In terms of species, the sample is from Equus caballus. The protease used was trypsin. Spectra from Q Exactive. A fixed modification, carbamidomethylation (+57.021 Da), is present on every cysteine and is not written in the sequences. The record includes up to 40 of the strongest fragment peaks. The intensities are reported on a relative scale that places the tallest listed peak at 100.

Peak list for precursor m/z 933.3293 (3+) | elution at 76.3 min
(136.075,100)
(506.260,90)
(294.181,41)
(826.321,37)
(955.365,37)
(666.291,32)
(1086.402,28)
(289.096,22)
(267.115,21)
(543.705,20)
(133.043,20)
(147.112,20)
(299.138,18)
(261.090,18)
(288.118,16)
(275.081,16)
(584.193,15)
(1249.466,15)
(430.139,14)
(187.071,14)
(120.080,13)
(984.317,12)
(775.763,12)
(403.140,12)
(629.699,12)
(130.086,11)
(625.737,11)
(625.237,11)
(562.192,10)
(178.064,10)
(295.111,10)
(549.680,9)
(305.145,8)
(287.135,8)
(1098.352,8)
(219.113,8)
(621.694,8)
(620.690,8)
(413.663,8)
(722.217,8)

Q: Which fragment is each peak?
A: 147.112 is y1+, 294.181 is y2+, 506.260 is y4+, 666.291 is y5+, 826.321 is y6+, 413.663 is y6++, 955.365 is y7+, 1086.402 is y8+, 543.705 is y8++, 1249.466 is y9+, 625.237 is y9++, 187.071 is b2+, 288.118 is b3+, 562.192 is b5+, 722.217 is b6+, 984.317 is b8+, 1098.352 is b9+, 130.086 is y1-NH3+, 430.139 is b4-H2O+, 261.090 is internal-ME, 267.115 is internal-YM-CO, 275.081 is internal-CN, 289.096 is internal-CQ, 295.111 is internal-YM, 403.140 is internal-NCQ, 120.080 is F immonium, 133.043 is C(cam) immonium, 136.075 is Y immonium, 625.737 is y9++ isotope

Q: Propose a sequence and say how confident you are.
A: DATCNCDFNCQYYMECCPDFK
Match confidence: 0.99

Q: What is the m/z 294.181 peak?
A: m/z 294.181 is due to y2+, that is, the last 2 residues (FK), charge 1+.

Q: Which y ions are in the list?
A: y1, y2, y4, y5, y6, y7, y8 and y9.

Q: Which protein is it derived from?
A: SMB domain-containing protein (F6VTD3), residues 41 to 61.